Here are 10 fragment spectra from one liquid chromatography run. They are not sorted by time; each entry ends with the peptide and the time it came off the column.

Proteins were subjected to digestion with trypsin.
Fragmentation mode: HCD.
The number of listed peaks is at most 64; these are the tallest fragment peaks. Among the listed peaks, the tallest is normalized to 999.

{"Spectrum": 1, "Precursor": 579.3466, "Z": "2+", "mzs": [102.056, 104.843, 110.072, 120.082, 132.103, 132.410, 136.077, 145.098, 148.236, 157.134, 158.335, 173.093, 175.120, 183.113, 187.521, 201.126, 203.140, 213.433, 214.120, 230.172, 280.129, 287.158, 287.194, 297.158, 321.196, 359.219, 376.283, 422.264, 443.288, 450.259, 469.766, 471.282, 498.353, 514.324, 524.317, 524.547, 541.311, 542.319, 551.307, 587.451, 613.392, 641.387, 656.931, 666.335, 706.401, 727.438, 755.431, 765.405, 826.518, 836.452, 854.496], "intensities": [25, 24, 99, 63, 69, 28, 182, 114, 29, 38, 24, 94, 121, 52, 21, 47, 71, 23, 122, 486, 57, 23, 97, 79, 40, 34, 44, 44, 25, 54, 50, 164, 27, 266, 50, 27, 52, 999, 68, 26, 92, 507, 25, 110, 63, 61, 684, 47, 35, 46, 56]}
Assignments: y1 = 132.103 | y2 = 203.140 | b1 = 287.194 | b3 = 471.282 | b4 = 542.319 | b5 = 641.387 | b6 = 755.431 | b7 = 854.496 | a3 = 443.288 | a4 = 514.324 | a5 = 613.392 | a6 = 727.438 | internal TA-CO = 145.098 | internal TA = 173.093 | internal VT-H2O = 183.113 | internal VT = 201.126 | internal VN = 214.120 | cleaved tag = 230.172
Match: [+229.1629]-GPSAVNVTAL (confident, 99%)
Retention time: 35.2 min

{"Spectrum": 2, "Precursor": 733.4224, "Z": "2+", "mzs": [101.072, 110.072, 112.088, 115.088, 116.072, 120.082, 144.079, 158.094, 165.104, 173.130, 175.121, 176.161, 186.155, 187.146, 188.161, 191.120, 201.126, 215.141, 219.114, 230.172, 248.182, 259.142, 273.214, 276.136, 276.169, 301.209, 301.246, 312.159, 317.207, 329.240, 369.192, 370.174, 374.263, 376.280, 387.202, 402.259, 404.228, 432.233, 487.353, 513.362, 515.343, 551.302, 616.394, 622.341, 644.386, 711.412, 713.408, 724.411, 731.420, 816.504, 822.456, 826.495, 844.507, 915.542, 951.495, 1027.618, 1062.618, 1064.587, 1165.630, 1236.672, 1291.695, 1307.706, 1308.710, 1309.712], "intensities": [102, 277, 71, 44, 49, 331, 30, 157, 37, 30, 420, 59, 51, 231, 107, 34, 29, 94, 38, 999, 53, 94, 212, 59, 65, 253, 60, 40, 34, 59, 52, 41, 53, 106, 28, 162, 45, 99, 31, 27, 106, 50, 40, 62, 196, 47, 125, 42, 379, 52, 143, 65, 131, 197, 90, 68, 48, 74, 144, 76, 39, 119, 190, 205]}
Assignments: y1 = 175.121 | y2 = 276.169 | y3 = 404.228 | y4 = 551.302 | y5 = 622.341 | y7 = 822.456 | y8 = 951.495 | y9 = 1064.587 | y10 = 1165.630 | b1 = 301.209 | b2 = 402.259 | b3 = 515.343 | b4 = 644.386 | b5 = 731.420 | b6 = 844.507 | b7 = 915.542 | b8 = 1062.618 | y1-NH3 = 158.094 | y2-NH3 = 259.142 | y3-NH3 = 387.202 | b5-H2O = 713.408 | b6-H2O = 826.495 | a1 = 273.214 | a2 = 374.263 | a3 = 487.353 | a4 = 616.394 | a6 = 816.504 | precursor-H2O 2+ = 724.411 | internal SI-CO = 173.130 | internal TL-CO = 187.146 | internal AF-CO = 191.120 | internal SI = 201.126 | internal TL = 215.141 | internal AF = 219.114 | internal FQ = 276.136 | Q immonium = 101.072 | R-NH3 immonium = 112.088 | F immonium = 120.082 | cleaved tag = 230.172
Match: [+229.1629]-ATLESIAFQTR (confident, 99%)
Retention time: 35.7 min

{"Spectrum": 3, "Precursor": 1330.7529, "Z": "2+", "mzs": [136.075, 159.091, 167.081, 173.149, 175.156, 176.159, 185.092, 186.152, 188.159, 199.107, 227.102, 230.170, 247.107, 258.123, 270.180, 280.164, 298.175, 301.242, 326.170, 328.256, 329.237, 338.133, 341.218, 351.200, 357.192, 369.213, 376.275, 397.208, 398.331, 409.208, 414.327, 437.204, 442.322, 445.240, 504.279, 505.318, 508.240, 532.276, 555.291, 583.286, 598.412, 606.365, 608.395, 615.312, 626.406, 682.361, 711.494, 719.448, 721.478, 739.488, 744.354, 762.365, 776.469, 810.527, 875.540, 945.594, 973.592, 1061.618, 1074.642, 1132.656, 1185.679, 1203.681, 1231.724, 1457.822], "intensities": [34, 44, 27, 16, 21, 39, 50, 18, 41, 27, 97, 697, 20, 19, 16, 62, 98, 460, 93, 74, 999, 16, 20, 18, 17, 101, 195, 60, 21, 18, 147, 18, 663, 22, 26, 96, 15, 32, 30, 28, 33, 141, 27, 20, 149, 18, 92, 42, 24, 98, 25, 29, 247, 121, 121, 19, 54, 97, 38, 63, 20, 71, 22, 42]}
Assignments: y1 = 376.275 | y2 = 505.318 | y3 = 606.365 | y4 = 719.448 | y5 = 776.469 | y6 = 875.540 | y7 = 1061.618 | y8 = 1132.656 | y9 = 1231.724 | y11 = 1457.822 | b1 = 329.237 | b2 = 442.322 | b4 = 626.406 | b5 = 739.488 | b6 = 810.527 | b7 = 973.592 | b8 = 1074.642 | b9 = 1203.681 | b4-H2O = 608.395 | b5-H2O = 721.478 | b9-H2O = 1185.679 | a1 = 301.242 | a2 = 414.327 | a4 = 598.412 | a5 = 711.494 | a7 = 945.594 | internal PS-H2O = 167.081 | internal PS = 185.092 | internal EP-CO = 199.107 | internal EP = 227.102 | internal AW = 258.123 | internal VGL = 270.180 | internal IPS-H2O = 280.164 | internal IPS = 298.175 | internal PEV = 326.170 | internal VAW = 357.192 | internal PSIA = 369.213 | internal PEVA = 397.208 | internal PSIAY = 532.276 | internal PEVAW = 583.286 | Y immonium = 136.075 | W immonium = 159.091 | cleaved tag = 230.170
Match: [+229.1629]-VIPSIAYTEPEVAWVGLTEK[+229.1629] (probable, 90%)
Retention time: 44.7 min

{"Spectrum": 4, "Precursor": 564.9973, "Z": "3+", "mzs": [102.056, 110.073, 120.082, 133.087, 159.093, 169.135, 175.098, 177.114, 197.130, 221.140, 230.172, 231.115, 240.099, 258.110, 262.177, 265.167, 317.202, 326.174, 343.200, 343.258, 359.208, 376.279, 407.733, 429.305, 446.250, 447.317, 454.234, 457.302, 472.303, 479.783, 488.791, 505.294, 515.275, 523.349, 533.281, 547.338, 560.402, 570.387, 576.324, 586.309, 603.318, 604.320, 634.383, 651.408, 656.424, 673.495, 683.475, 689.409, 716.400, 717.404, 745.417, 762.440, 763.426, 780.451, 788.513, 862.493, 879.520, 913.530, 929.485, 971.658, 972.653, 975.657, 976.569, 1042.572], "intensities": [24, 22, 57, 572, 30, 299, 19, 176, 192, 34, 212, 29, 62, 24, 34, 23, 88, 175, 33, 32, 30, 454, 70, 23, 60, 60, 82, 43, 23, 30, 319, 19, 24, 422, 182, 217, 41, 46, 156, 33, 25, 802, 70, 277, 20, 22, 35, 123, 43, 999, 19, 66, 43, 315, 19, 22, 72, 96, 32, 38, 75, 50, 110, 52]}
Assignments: y1 = 376.279 | y2 = 523.349 | y2 2+ = 262.177 | y3 = 651.408 | y4 = 780.451 | y5 = 879.520 | y6 = 976.569 | y6 2+ = 488.791 | b1 = 317.202 | b2 = 446.250 | b3 = 533.281 | b4 = 604.320 | b5 = 717.404 | b7 = 913.530 | b8 = 1042.572 | y3-NH3 = 634.383 | y4-H2O = 762.440 | y4-NH3 = 763.426 | y5-NH3 = 862.493 | y6-H2O 2+ = 479.783 | b3-H2O = 515.275 | b4-H2O = 586.309 | a4 = 576.324 | a5 = 689.409 | internal PV-CO = 169.135 | internal PV = 197.130 | internal EQ-H2O = 240.099 | internal EQ = 258.110 | internal PVE = 326.174 | internal PVEQ = 454.234 | E immonium = 102.056 | F immonium = 120.082 | cleaved tag = 230.172
Match: [+229.1629]-SESAIPVEQFK[+229.1629] (confident, 99%)
Retention time: 33.7 min

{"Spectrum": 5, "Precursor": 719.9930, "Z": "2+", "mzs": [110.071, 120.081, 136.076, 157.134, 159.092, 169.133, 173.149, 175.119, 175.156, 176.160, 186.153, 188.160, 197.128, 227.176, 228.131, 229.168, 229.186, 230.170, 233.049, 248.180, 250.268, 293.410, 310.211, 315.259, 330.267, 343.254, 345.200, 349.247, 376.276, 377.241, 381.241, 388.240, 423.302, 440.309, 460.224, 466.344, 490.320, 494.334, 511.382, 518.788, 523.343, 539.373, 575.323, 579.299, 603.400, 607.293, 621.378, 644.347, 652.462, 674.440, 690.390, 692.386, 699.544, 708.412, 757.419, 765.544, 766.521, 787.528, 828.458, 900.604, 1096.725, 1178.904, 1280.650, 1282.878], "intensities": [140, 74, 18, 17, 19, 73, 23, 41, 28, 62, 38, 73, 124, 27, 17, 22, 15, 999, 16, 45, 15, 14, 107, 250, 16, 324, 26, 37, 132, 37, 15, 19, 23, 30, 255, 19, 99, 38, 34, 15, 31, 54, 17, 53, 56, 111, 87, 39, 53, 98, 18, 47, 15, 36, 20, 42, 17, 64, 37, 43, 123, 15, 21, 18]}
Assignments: y1 = 376.276 | y2 = 490.320 | y3 = 603.400 | y4 = 674.440 | y5 = 787.528 | y6 = 900.604 | y8 = 1096.725 | b1 = 343.254 | b2 = 440.309 | b3 = 539.373 | b4 = 652.462 | b5 = 765.544 | a1 = 315.259 | a3 = 511.382 | internal PVL = 310.211 | internal PVLLA = 494.334 | cleaved tag = 230.170
Match: [+229.1629]-LPVLLAINK[+229.1629] (confident, 99%)
Retention time: 42.2 min

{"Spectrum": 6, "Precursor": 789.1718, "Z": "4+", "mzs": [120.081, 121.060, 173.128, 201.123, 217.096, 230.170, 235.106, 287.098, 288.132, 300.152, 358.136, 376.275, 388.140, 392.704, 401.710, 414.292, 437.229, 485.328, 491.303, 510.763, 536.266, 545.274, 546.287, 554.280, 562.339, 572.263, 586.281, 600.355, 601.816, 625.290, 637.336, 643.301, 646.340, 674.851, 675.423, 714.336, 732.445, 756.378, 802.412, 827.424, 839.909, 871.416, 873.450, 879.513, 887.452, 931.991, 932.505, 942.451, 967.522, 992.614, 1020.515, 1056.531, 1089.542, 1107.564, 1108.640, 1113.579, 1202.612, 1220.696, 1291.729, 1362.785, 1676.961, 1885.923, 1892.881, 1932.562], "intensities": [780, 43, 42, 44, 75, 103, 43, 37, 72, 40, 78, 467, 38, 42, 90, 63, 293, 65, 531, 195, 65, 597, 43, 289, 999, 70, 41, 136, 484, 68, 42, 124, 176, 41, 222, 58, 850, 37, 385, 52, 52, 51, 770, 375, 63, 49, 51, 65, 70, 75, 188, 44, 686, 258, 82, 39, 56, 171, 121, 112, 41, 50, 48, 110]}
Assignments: y1 = 376.275 | y2 = 491.303 | y3 = 562.339 | y4 = 675.423 | y5 = 732.445 | y6 = 879.513 | y9 = 1220.696 | y11 = 1362.785 | y18 2+ = 967.522 | b2 = 414.292 | b3 = 485.328 | b4 = 600.355 | b6 = 802.412 | b7 = 873.450 | b8 = 1020.515 | b9-H2O = 1089.542 | internal SI-CO = 173.128 | internal SI = 201.123 | internal FS-H2O = 217.096 | internal FS = 235.106 | internal GGGD = 287.098 | internal IAD = 300.152 | F immonium = 120.081 | cleaved tag = 230.170
Match: [+229.1629]-AIADSDAFSIAGGGDTLAAIDLFGIADK[+229.1629] (probable, 90%)
Retention time: 47.4 min

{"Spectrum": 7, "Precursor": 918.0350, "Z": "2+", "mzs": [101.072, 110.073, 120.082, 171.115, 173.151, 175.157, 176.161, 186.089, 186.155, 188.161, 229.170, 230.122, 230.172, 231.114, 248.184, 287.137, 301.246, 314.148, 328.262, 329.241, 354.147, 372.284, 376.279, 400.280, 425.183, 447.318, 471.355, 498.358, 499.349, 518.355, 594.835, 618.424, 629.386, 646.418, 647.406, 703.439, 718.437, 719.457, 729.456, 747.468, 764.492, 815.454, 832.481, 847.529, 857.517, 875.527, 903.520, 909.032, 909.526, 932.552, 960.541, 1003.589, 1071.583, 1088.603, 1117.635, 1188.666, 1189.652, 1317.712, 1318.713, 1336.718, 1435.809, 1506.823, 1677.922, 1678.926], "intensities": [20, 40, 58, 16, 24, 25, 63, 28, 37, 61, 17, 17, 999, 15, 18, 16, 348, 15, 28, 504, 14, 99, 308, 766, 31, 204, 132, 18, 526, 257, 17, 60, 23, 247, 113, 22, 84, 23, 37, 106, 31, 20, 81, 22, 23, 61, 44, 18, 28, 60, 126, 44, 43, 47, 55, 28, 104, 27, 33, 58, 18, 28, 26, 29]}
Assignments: y1 = 376.279 | y2 = 447.318 | y3 = 518.355 | y5 = 718.437 | y6 = 832.481 | y7 = 903.520 | y8 = 960.541 | y9 = 1088.603 | y10 = 1189.652 | y11 = 1336.718 | y13 = 1506.823 | b1 = 329.241 | b2 = 400.280 | b3 = 499.349 | b4 = 646.418 | b5 = 747.468 | b6 = 875.527 | b7 = 932.552 | b8 = 1003.589 | b9 = 1117.635 | b10 = 1188.666 | b11 = 1317.712 | y4-H2O = 629.386 | y6-NH3 = 815.454 | y9-NH3 = 1071.583 | y11-H2O = 1318.713 | b5-H2O = 729.456 | b6-H2O = 857.517 | a1 = 301.246 | a2 = 372.284 | a3 = 471.355 | a4 = 618.424 | a6 = 847.529 | precursor-H2O 2+ = 909.032 | precursor-NH3 2+ = 909.526 | internal AV = 171.115 | internal QG = 186.089 | internal TQG = 287.137 | internal GANA = 314.148 | Q immonium = 101.072 | F immonium = 120.082 | cleaved tag = 230.172
Match: [+229.1629]-VAVFTQGANAEAAK[+229.1629] (confident, 99%)
Retention time: 32.6 min

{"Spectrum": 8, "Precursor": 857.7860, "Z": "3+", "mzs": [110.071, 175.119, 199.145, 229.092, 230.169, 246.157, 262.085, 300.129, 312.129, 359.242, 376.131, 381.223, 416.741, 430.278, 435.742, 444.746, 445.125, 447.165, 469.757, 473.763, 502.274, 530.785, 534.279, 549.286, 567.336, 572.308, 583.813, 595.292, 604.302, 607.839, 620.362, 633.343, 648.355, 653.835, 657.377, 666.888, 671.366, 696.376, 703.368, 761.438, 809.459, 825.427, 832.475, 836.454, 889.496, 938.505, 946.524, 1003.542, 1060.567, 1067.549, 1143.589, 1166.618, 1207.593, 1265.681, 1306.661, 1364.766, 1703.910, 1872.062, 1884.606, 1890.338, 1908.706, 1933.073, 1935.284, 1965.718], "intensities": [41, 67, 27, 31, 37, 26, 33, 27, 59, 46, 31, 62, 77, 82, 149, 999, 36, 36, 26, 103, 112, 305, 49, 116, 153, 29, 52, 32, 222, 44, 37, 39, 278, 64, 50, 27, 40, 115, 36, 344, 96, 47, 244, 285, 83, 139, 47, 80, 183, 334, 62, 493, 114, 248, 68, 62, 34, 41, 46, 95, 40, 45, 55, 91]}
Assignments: y1 = 175.119 | y2 = 246.157 | y3 = 359.242 | y4 = 430.278 | y5 = 567.336 | y6 = 696.376 | y7 = 809.459 | y8 = 938.505 | y8 2+ = 469.757 | y9 = 1067.549 | y9 2+ = 534.279 | y10 = 1166.618 | y10 2+ = 583.813 | y11 = 1265.681 | y11 2+ = 633.343 | y12 = 1364.766 | b3 = 549.286 | b4 = 648.355 | b5 = 761.438 | b6 = 832.475 | b7 = 889.496 | b8 = 946.524 | b9 = 1003.542 | b10 = 1060.567 | b11 = 1207.593 | b12 = 1306.661 | a4 = 620.362 | precursor-CH4SO 3+ = 836.454 | internal VV = 199.145 | internal GGGG = 229.092 | internal GGM[+15.9949] = 262.085 | H immonium = 110.071 | cleaved tag = 230.169
Match: [+229.1629]-DGFVIAGGGGM[+15.9949]VVVEELEHALAR (probable, 90%)
Retention time: 45.1 min

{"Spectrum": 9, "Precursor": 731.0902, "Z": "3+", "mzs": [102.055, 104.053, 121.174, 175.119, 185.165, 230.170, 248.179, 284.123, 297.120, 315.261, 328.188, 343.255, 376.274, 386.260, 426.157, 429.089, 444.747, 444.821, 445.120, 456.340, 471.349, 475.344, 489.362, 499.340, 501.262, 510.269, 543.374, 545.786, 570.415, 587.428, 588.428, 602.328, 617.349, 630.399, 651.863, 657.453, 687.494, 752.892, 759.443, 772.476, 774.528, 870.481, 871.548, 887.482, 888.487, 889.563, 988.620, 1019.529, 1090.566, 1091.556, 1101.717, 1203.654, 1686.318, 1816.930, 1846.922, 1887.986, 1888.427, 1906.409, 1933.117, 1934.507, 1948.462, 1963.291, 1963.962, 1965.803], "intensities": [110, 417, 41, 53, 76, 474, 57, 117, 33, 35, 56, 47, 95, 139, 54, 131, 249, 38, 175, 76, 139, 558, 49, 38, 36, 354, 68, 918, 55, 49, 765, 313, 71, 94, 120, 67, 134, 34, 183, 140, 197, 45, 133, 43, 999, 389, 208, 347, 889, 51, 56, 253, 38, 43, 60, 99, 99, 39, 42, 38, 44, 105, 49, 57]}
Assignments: y2 = 475.344 | y3 = 588.428 | y4 = 687.494 | y5 = 774.528 | y6 = 889.563 | y7 = 988.620 | y8 = 1101.717 | b1 = 343.255 | b2 = 456.340 | b3 = 543.374 | b4 = 630.399 | b5 = 759.443 | b6 = 888.487 | b7 = 1019.529 | b8 = 1090.566 | b9 = 1203.654 | y3-H2O = 570.415 | y6-H2O = 871.548 | b6-H2O = 870.481 | a1 = 315.261 | internal LVD = 328.188 | internal LK[+229.1629] = 471.349 | internal SVLK[+229.1629] = 657.453 | E immonium = 102.055 | M immonium = 104.053 | cleaved tag = 230.170
Match: [+229.1629]-LLSSEEMALVDSVLK[+229.1629]V (probable, 90%)
Retention time: 49.5 min

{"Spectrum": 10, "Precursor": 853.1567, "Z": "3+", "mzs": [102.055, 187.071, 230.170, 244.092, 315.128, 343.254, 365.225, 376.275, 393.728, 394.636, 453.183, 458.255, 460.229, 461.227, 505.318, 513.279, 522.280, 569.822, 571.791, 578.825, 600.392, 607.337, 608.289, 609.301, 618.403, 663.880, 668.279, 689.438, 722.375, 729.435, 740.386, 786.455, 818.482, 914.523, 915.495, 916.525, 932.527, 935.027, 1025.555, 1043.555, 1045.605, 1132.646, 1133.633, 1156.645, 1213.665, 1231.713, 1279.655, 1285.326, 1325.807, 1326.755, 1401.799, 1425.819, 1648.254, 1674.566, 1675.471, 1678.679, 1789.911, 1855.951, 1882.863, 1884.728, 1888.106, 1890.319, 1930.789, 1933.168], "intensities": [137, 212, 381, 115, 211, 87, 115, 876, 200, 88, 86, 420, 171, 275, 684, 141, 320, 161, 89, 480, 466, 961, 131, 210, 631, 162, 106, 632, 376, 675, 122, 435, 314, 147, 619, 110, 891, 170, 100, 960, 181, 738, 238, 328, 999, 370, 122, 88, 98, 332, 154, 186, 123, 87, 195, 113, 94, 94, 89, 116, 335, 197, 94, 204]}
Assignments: y1 = 376.275 | y2 = 505.318 | y3 = 618.403 | y4 = 689.438 | y5 = 818.482 | y6 = 932.527 | y7 = 1045.605 | y8 = 1132.646 | y9 = 1231.713 | y11 = 1401.799 | b1 = 343.254 | b4 = 600.392 | b5 = 729.435 | b6 = 786.455 | b7 = 915.495 | b8 = 1043.555 | b9 = 1156.645 | b10 = 1213.665 | b11 = 1326.755 | b12 = 1425.819 | y6-H2O = 914.523 | y6-NH3 2+ = 458.255 | b8-H2O = 1025.555 | internal EG = 187.071 | internal NE = 244.092 | internal GEQ = 315.128 | E immonium = 102.055 | cleaved tag = 230.170
Match: [+229.1629]-LTGVEGEQLGIVSLNEALEK[+229.1629] (confident, 99%)
Retention time: 42.2 min